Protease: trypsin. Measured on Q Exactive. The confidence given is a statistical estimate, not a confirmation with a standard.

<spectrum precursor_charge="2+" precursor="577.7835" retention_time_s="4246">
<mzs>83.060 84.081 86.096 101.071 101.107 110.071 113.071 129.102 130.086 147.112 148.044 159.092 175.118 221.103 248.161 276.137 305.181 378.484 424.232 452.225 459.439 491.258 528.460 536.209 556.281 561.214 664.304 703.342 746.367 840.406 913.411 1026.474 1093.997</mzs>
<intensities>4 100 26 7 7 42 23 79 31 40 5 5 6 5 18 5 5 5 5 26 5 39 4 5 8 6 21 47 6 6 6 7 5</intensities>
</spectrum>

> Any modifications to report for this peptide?
None.

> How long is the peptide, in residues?
Residue count: 10.

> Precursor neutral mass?
Mass (neutral) 1153.552 Da, computed as (m/z − 1.00728) × 2.

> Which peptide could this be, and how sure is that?
KGEHPDWGTK
How sure: confident
Not ruled out: none

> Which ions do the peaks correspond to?
immonium K-NH3 = 84.081, y1-H2O = 129.102, y6 = 703.342, immonium H = 110.071, y1 = 147.112, y4 = 491.258, y1-NH3 = 130.086, b4 = 452.225, b6 = 664.304, y2 = 248.161, y9 = 1026.474, a1 = 101.107, y7 = 840.406, immonium W = 159.092, a4 = 424.232, y3 = 305.181

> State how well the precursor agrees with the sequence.
A theoretical m/z of 577.7831 puts the error at +0.7 ppm.

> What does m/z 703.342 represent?
m/z 703.342: y6, the last 6 residues (PDWGTK), charge 1+.

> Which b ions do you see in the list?
b4 and b6.